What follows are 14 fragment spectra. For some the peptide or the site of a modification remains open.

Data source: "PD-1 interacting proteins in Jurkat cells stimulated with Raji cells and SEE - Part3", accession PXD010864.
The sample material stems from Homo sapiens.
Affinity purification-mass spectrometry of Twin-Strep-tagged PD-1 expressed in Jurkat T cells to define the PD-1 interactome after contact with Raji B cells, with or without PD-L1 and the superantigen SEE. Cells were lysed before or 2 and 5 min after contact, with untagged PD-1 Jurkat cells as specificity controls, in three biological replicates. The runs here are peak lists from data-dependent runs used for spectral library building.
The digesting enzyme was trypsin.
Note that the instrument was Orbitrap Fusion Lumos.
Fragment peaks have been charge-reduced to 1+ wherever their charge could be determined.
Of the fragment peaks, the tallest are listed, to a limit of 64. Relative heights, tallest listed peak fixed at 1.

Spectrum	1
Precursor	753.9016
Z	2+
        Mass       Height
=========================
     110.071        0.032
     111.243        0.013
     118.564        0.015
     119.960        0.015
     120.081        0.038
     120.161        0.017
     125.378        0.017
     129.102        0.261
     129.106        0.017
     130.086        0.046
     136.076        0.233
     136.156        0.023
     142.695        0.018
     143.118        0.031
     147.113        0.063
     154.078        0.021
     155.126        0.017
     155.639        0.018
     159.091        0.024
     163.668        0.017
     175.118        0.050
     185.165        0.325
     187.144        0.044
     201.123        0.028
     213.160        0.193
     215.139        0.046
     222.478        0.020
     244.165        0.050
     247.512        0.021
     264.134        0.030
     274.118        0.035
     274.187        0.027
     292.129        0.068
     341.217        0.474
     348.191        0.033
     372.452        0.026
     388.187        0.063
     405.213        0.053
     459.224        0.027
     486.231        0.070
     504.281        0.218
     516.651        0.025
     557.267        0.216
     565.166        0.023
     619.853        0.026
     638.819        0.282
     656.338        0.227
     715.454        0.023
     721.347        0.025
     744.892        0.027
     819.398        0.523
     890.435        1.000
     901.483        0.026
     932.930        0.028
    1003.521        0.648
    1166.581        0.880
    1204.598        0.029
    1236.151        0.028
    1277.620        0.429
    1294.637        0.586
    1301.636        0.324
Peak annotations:
| m/z | ion |
|---|---|
| 147.11 | y1 +K |
| 486.23 | y4 +S[Formyl]SH |
| 557.27 | y5 +A |
| 656.34 | y6 +V |
| 819.40 | y7 +Y |
| 890.44 | y8 +A |
| 1003.52 | y9 +L |
| 1166.58 | y10 +Y |
| 1294.64 | y11 +Q |
| 213.16 | b2 +VI |
| 341.22 | b3 +Q |
| 504.28 | b4 +Y |
| 129.10 | y1-H2O |
| 130.09 | y1-NH3 |
| 1277.62 | y11-NH3 |
| 638.82 | y11-H2O++ |
| 185.17 | a2 |
| 744.89 | precursor-H2O++ |
| 264.13 | internal QY-CO |
| 292.13 | internal QY |
| 348.19 | internal YLA |
| 405.21 | internal IQY |
| 110.07 | imm H |
| 136.08 | imm Y |
Peptide candidates: {"VIQYLAYVAS[Formyl]SHK": 0.45, "VIQYLAYVASS[Formyl]HK": 0.45}
Same sequence; the site is what is uncertain.

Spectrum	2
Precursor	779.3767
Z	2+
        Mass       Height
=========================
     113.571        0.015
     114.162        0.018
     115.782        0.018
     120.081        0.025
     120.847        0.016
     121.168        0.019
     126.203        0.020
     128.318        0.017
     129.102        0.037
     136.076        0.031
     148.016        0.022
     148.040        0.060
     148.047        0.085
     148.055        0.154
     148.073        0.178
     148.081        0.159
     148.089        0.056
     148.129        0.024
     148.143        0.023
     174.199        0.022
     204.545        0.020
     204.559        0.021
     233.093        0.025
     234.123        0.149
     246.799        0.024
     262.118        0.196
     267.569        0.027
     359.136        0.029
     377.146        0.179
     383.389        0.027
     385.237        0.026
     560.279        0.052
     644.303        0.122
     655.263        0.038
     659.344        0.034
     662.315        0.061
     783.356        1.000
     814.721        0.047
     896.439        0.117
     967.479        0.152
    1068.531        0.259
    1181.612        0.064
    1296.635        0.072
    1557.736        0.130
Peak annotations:
| m/z | ion |
|---|---|
| 783.36 | y6 |
| 896.44 | y7 +I |
| 967.48 | y8 +A |
| 1068.53 | y9 +T |
| 1181.61 | y10 +L |
| 1296.64 | y11 +D |
| 262.12 | b2 +NF |
| 377.15 | b3 +D |
| 662.32 | b6 +LTA |
| 129.10 | y1-H2O |
| 359.14 | b3-H2O |
| 644.30 | b6-H2O |
| 234.12 | a2 |
| 120.08 | imm F |
Peptide candidates: {"NFDLTAIPC[Carbamidomethyl]ANH[Carbamidomethyl]K": 0.70}

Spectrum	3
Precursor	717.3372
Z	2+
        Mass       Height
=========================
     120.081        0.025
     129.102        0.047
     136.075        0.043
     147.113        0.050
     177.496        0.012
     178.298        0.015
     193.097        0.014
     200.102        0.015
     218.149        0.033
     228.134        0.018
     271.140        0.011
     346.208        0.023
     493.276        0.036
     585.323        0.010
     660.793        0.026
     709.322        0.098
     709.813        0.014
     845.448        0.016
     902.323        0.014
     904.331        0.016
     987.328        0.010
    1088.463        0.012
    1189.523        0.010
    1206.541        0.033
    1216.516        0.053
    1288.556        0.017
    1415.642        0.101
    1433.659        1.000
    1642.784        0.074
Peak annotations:
| m/z | ion |
|---|---|
| 147.11 | y1 +K |
| 218.15 | y2 +A |
| 346.21 | y3 +Q |
| 493.28 | y4 +F |
| 1206.54 | y10 |
| 660.79 | y11++ +N |
| 228.13 | b2 +LN |
| 1088.46 | b9 |
| 1216.52 | b10 +Q |
| 129.10 | y1-H2O |
| 1433.66 | precursor |
| 120.08 | imm F |
| 136.08 | imm Y |
Peptide candidates: {"LNDGNEYLFQAK, carrying a sodium ion in place of a proton (+21.982 Da) at an undetermined site": 0.90}

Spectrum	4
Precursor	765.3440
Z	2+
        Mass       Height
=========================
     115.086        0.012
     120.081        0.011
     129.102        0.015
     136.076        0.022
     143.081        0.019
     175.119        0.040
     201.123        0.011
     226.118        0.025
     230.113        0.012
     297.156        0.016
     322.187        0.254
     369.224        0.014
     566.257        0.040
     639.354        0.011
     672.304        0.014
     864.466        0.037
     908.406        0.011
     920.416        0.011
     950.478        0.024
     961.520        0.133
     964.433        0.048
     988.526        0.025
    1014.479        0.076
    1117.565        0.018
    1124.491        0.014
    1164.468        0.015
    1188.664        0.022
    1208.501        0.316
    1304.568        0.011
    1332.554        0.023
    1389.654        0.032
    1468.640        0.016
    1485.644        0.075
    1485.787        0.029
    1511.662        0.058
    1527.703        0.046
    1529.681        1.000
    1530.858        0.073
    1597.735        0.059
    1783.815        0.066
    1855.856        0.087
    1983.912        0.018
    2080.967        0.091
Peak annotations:
| m/z | ion |
|---|---|
| 175.12 | y1 +R |
| 322.19 | y2 +F |
| 566.26 | y4 +ED |
| 908.41 | y7 +NID |
| 230.11 | b3 +AGT |
| 964.43 | b9 |
| 1208.50 | b11 +ED |
| 1529.68 | precursor |
| 120.08 | imm F |
Peptide candidates: {"AGTQIENIDEDFR with a sodium ion in place of a proton (+21.982 Da) (unlocalised)": 0.40}

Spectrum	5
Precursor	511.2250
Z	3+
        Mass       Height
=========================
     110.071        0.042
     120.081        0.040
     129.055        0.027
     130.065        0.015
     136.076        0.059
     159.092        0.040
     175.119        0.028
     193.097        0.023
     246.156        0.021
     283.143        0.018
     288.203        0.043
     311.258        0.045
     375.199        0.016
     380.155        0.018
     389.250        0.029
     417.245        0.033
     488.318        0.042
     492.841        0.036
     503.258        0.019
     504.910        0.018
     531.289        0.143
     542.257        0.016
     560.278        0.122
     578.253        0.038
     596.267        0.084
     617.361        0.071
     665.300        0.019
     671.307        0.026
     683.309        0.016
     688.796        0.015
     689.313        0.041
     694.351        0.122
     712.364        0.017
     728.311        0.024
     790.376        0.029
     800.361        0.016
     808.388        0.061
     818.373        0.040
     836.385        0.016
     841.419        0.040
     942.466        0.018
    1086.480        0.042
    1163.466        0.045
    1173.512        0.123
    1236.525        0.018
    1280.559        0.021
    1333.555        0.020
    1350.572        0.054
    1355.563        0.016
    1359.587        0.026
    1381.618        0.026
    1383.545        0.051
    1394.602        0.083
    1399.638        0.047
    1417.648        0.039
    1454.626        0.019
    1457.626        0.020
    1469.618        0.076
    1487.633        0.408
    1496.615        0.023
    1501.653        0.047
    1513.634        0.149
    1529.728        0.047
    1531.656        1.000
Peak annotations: no ion series assigned
Peptide candidates: no peptide assigned

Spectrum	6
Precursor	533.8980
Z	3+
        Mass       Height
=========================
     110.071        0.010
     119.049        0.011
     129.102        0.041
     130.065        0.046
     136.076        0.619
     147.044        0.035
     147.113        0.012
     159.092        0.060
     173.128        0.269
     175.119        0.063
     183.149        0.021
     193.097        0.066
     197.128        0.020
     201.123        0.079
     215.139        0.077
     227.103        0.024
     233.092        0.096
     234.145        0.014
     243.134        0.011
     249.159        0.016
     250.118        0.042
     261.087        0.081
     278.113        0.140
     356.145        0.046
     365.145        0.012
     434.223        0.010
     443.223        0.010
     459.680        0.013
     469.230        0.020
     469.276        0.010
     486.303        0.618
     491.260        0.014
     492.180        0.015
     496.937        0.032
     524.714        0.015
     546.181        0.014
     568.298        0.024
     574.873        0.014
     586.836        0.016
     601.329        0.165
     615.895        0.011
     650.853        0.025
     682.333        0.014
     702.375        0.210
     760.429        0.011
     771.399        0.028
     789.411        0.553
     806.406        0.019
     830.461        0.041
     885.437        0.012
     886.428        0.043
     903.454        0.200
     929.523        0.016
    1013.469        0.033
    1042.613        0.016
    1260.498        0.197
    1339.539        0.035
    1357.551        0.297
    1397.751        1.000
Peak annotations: no ion series assigned
Peptide candidates: unassigned

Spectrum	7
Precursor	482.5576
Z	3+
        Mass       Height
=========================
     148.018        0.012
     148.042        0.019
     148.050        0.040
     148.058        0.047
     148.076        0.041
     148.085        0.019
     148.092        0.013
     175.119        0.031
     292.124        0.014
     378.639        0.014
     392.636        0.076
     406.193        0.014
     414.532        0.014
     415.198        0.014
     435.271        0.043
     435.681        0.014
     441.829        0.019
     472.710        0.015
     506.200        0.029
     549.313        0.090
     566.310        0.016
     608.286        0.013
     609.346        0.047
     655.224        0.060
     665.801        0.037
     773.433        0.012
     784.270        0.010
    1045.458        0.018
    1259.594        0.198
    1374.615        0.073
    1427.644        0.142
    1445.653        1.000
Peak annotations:
| m/z | ion |
|---|---|
| 175.12 | y1 +R |
| 435.27 | y3 +FL |
| 549.31 | y4 +N |
| 415.20 | y6++ +E[Cation:Ca]I |
| 472.71 | y7++ +D |
| 1045.46 | y8 +T |
| 1259.59 | y10 +TL |
| 1374.62 | y11 +D |
| 784.27 | b7 |
| 406.19 | y6-H2O++ |
| 1445.65 | precursor |
Peptide candidates: {"ADTLTDEINFLR plus a calcium ion in place of two protons (+37.947 Da), site not determined": 0.90}

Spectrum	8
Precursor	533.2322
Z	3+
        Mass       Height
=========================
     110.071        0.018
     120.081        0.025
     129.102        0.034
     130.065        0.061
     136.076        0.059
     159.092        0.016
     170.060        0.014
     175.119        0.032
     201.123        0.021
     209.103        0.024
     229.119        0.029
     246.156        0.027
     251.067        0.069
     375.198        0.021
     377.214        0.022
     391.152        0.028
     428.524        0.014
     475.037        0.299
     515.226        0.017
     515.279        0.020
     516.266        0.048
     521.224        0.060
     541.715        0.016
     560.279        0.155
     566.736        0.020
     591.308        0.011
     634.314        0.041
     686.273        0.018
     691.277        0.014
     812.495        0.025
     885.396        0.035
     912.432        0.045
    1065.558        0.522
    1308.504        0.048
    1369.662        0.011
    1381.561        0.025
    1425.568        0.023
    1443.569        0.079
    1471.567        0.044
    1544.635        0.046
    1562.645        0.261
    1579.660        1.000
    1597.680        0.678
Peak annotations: no ion series assigned
Peptide candidates: no peptide assigned

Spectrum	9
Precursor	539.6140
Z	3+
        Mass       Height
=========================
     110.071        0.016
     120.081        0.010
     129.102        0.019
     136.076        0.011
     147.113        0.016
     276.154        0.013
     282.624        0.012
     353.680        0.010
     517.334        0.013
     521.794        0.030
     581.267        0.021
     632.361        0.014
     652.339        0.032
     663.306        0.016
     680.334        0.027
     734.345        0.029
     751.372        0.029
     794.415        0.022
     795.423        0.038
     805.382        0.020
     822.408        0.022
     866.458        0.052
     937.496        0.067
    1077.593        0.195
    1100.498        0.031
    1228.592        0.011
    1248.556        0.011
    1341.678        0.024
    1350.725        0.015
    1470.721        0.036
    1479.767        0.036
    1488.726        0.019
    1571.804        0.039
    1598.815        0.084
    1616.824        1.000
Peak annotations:
| m/z | ion |
|---|---|
| 147.11 | y1 +K |
| 276.15 | y2 +E |
| 517.33 | y4 +KL |
| 632.36 | y5 +D |
| 795.42 | y6 +Y |
| 866.46 | y7 +A |
| 937.50 | y8 +A |
| 1350.73 | y11 +EK[Carbamidomethyl]V |
| 1479.77 | y12 +E |
| 581.27 | b4 |
| 680.33 | b5 +V |
| 751.37 | b6 +A |
| 822.41 | b7 +A |
| 1100.50 | b9 +YD |
| 1228.59 | b10 +K |
| 1341.68 | b11 +L |
| 1470.72 | b12 +E |
| 129.10 | y1-H2O |
| 282.62 | b4-NH3++ |
| 663.31 | b5-NH3 |
| 734.35 | b6-NH3 |
| 805.38 | b7-NH3 |
| 652.34 | a5 |
| 794.42 | a7 |
| 1616.82 | precursor |
| 110.07 | imm H |
| 136.08 | imm Y |
Peptide candidates: {"HEEK[Carbamidomethyl]VAAYDKLEK": 0.30, "HEE[Carbamidomethyl]KVAAYDKLEK": 0.20, "[Carbamidomethyl]-HEEKVAAYDKLEK": 0.10, "H[Carbamidomethyl]EEKVAAYDKLEK": 0.05}
Same sequence; the site is what is uncertain.

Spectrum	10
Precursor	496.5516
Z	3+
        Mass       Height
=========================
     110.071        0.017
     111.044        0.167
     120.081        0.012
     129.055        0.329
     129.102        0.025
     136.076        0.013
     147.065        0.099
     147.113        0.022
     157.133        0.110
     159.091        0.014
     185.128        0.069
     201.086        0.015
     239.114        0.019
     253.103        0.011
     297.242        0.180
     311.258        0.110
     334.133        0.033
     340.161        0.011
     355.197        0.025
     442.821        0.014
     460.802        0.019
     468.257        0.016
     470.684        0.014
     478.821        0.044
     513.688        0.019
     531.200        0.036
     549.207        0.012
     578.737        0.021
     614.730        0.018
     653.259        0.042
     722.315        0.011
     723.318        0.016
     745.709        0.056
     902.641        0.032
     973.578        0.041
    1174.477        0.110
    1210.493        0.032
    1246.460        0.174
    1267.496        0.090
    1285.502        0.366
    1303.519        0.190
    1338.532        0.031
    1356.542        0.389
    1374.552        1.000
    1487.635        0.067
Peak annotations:
| m/z | ion |
|---|---|
| 147.11 | y1 +K |
| 722.32 | y5 |
| 531.20 | y8++ +SD[Cation:Ca]V |
| 1174.48 | y9 +I |
| 1303.52 | y10 +E |
| 1374.55 | y11 +A |
| 185.13 | b2 +LA |
| 1210.49 | b10 |
| 129.10 | y1-H2O |
| 578.74 | y9-H2O++ |
| 1285.50 | y10-H2O |
| 1356.54 | y11-H2O |
| 157.13 | a2 |
| 1487.64 | precursor |
| 201.09 | internal AE |
| 159.09 | imm W |
Peptide candidates: {"LAEISDVWEEMK + a calcium ion in place of two protons (+37.947 Da) (site open)": 0.90}

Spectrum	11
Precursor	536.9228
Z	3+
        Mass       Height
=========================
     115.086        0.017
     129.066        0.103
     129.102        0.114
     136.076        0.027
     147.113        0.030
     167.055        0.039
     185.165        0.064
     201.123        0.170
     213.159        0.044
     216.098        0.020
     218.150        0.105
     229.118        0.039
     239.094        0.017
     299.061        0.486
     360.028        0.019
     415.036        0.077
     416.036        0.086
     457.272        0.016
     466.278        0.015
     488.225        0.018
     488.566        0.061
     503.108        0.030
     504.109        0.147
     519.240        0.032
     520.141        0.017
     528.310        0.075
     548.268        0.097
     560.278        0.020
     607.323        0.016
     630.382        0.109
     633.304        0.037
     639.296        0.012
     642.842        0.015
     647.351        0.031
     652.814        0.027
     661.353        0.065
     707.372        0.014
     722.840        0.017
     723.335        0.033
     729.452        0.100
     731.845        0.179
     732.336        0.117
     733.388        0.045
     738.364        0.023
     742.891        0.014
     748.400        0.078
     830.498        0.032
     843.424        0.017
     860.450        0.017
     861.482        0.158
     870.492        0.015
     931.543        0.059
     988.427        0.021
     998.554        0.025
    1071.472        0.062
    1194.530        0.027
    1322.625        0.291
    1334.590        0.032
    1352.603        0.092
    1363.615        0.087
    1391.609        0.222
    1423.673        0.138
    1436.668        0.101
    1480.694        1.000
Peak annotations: no ion series assigned
Peptide candidates: no reliable match

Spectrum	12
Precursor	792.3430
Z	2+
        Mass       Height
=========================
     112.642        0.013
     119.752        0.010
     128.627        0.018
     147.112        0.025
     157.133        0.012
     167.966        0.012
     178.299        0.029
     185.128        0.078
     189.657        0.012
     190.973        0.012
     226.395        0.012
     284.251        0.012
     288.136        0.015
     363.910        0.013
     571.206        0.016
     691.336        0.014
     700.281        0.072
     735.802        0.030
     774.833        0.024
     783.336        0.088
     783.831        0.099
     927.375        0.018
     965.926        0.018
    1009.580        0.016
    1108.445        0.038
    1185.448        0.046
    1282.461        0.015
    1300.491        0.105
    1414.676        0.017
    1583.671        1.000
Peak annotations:
| m/z | ion |
|---|---|
| 147.11 | y1 +K |
| 927.38 | y8 |
| 1185.45 | y10 +EE |
| 1300.49 | y11 +D |
| 700.28 | y12++ +V |
| 735.80 | y13++ +A |
| 185.13 | b2 +LA |
| 1108.45 | b10 |
| 1282.46 | y11-H2O |
| 157.13 | a2 |
| 783.34 | precursor-H2O++ |
| 783.83 | precursor-NH3++ |
| 1583.67 | precursor |
Peptide candidates: {"LAVDEEENADNNTK with a sodium ion in place of a proton (+21.982 Da); the site is not settled": 0.90}

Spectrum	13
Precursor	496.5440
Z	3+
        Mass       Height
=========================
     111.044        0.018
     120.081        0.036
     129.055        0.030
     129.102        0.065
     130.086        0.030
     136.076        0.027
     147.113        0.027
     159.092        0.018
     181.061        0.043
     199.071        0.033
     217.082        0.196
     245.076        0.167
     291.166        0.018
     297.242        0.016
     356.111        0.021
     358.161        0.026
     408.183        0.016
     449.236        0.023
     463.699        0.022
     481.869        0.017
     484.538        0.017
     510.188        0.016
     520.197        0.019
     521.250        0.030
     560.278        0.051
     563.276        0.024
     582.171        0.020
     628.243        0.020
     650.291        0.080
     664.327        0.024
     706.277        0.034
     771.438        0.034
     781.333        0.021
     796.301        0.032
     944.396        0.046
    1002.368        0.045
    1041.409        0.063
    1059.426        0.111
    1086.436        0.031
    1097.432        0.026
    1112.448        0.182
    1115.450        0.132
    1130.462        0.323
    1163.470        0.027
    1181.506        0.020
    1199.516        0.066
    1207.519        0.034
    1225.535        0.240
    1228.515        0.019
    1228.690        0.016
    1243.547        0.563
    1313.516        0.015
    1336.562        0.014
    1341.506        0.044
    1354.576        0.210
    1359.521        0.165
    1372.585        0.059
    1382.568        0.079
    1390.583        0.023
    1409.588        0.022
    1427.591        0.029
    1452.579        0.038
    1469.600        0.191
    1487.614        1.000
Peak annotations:
| m/z | ion |
|---|---|
| 147.11 | y1 +K |
| 291.17 | y3 +SG |
| 449.24 | y5 +SA |
| 563.28 | y6 +N |
| 664.33 | y7 +T |
| 1059.43 | y10 +D[Cation:Ca]EI |
| 1130.46 | y11 +A |
| 1243.55 | y12 +L |
| 1372.59 | y13 +E |
| 245.08 | b2 +DE |
| 358.16 | b3 +L |
| 582.17 | b5 +AD[Cation:Ca] |
| 1341.51 | b13 |
| 129.10 | y1-H2O |
| 130.09 | y1-NH3 |
| 1041.41 | y10-H2O |
| 1112.45 | y11-H2O |
| 1225.54 | y12-H2O |
| 1354.58 | y13-H2O |
| 217.08 | a2 |
| 1313.52 | a13 |
| 1487.61 | precursor |
Peptide candidates: {"DELADEITNSASGK plus a calcium ion in place of two protons (+37.947 Da), site not determined": 0.90}

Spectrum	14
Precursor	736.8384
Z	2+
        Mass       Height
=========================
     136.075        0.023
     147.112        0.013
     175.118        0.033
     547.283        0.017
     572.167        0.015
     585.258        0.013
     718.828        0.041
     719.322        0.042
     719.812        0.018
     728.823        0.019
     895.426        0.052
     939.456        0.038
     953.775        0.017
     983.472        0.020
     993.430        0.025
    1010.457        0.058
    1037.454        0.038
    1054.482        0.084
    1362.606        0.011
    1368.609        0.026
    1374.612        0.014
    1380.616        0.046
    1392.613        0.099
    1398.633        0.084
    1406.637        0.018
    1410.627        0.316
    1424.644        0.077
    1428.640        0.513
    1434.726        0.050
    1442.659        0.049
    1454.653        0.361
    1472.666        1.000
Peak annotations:
| m/z | ion |
|---|---|
| 175.12 | y1 +R |
| 547.28 | y5 |
| 1054.48 | y9 |
| 585.26 | y10++ +D |
| 572.17 | b5 |
| 1037.45 | y9-NH3 |
| 1472.67 | precursor |
Peptide candidates: {"GFVDDIIQPSSTR with a calcium ion in place of two protons (+37.947 Da); the site is not settled": 0.40}